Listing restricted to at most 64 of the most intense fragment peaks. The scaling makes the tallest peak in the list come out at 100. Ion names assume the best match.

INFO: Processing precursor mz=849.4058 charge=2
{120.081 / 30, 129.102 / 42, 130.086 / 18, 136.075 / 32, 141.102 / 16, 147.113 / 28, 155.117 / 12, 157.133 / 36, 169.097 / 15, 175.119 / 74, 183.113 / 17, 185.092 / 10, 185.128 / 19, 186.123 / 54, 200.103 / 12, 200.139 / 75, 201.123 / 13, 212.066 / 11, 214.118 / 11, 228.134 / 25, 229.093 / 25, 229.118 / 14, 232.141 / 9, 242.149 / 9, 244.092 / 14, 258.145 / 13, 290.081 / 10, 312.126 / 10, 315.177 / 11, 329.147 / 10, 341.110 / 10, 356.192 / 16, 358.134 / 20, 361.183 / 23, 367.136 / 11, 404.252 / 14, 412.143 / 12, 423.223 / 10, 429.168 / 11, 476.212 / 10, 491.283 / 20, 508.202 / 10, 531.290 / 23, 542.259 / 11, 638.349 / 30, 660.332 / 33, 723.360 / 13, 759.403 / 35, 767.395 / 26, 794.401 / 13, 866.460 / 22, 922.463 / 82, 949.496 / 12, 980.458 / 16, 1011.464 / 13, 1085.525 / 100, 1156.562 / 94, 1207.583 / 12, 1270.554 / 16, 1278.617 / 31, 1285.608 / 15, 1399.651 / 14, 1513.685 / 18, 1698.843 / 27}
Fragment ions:
mz,ion
175.119,y1
531.290,y4
660.332,y5
759.403,y6
922.463,y7
1085.525,y8
1156.562,y9
1285.608,y10
1399.651,y11
1513.685,y12
185.128,b2
542.259,b5
157.133,a2
358.134,internal NNE
136.075,immonium Y
Proposed peptide: AINNEAYYVEQIDR
Confidence in the match: 0.99
Other possibilities: none
Mods: none; Monoisotopic mass: 1696.8057 Da; Bond coverage: 10 of 13; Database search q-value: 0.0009; Species: Schistosoma mansoni; Precursor neutral mass: 1696.797 Da; Order not fixed by the main ion series: A1-I2, Q11-D13

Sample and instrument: Taxonomy: Schistosoma mansoni. Recorded for this sample: material: male head; time: adult, 45 days after mouse infection; sex: male. Enzyme used for proteolysis: trypsin.